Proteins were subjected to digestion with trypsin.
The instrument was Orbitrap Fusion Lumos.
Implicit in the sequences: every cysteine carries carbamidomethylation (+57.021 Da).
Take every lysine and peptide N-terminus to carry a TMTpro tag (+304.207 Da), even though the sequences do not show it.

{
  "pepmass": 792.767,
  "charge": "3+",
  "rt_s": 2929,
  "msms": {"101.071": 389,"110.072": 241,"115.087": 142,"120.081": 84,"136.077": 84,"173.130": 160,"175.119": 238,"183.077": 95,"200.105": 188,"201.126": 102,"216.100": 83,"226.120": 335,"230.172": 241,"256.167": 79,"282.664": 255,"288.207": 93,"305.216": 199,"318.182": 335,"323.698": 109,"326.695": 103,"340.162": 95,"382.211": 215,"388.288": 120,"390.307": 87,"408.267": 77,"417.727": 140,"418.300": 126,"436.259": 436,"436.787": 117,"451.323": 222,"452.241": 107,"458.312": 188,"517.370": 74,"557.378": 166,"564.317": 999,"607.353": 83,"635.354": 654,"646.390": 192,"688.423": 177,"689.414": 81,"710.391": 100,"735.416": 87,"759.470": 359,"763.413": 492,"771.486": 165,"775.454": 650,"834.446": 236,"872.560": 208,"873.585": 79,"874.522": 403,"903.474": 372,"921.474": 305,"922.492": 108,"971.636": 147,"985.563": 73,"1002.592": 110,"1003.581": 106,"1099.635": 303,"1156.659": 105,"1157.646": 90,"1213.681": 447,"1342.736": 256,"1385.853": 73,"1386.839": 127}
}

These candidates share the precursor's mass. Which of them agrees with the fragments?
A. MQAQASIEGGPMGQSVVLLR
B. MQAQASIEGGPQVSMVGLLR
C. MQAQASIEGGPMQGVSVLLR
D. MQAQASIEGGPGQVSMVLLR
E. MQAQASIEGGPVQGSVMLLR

Answer: B

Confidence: 0.99
Assigned peaks: 101.071 is immonium Q | 173.130 is int(SI-CO) | 175.119 is y1+ | 200.105 is int(QA) | 201.126 is int(SI) | 226.120 is int(PQ) | 288.207 is y2+ | 305.216 is intact tag | 340.162 is int(GGPQ) | 382.211 is int(GPQV) | 408.267 is a1+ | 436.259 is b1+ | 458.312 is y4+ | 557.378 is y5+ | 564.317 is b2+ | 607.353 is a3+ | 635.354 is b3+ | 688.423 is y6+ | 735.416 is a4+ | 763.413 is b4+ | 775.454 is y7+ | 834.446 is b5+ | 874.522 is y8+ | 903.474 is b6-H2O+ | 921.474 is b6+ | 985.563 is y9-NH3+ | 1002.592 is y9+ | 1099.635 is y10+ | 1156.659 is y11+ | 1213.681 is y12+ | 1342.736 is y13+